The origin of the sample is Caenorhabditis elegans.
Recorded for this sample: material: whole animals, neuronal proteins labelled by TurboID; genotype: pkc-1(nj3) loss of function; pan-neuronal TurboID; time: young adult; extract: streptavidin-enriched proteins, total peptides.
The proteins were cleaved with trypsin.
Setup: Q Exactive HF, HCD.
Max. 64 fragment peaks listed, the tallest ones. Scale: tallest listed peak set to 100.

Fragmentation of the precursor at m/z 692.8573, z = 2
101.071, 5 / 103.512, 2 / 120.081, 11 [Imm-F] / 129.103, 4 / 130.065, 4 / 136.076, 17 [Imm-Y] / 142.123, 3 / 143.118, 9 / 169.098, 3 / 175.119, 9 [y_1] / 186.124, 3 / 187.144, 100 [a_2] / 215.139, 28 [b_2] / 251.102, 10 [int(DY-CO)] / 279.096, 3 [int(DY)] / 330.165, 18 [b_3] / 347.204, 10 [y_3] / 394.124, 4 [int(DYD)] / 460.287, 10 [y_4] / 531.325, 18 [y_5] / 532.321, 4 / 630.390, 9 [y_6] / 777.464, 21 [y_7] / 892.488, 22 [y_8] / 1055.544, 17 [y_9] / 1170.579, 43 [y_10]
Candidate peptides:
- TLDYDFVALATR (99%)
Monoisotopic mass: 1383.7034 Da
Precursor mass error: -2.4 ppm
Explained intensity: 90%
Bonds covered: 9 of 11
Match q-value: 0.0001
From protein: Multifunctional protein pyr-1 (pyr-1, Q18990)
Protein's organism: Caenorhabditis elegans
Measured neutral mass: 1383.700 Da
Order not shown by the fragments: T1-L2, A10-T11